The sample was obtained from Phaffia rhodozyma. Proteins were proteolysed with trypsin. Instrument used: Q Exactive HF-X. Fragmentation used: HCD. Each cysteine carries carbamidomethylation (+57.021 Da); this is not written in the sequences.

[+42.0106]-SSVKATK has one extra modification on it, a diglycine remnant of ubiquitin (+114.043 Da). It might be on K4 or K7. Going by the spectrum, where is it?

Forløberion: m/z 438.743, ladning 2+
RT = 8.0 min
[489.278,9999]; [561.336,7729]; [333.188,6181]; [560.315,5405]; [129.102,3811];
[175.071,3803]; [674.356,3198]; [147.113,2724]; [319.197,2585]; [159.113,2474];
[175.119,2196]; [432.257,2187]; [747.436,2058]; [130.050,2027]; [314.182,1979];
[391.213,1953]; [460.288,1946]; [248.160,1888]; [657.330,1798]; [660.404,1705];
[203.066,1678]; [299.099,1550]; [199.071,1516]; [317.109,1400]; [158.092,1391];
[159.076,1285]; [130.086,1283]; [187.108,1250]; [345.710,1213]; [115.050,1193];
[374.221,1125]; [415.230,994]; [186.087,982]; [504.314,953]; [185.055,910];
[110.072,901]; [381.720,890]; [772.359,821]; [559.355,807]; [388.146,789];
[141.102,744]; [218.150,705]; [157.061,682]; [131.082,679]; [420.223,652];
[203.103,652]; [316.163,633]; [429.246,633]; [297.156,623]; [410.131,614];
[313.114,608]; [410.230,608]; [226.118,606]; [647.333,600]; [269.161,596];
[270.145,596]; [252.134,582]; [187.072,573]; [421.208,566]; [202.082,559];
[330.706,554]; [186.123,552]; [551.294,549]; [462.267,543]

A fit to y1 at 147.113, y2 at 248.160 and y3 at 319.197 is obtained with K4 and not with K7. The peptide is [+42.0106]-SSVK[+114.0429]ATK, with the modification on K4.

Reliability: 99%
Explained peaks: y1 = 147.113 | y2 = 248.160 | y3 = 319.197 | y4 = 561.336 | y5 = 660.404 | y5^2 = 330.706 | y6 = 747.436 | y6^2 = 374.221 | b1 = 130.050 | y1-18 = 129.102 | y1-17 = 130.086 | b2-18 = 199.071 | internal K[+114.0429]AT = 415.230 | internal SVK[+114.0429] = 429.246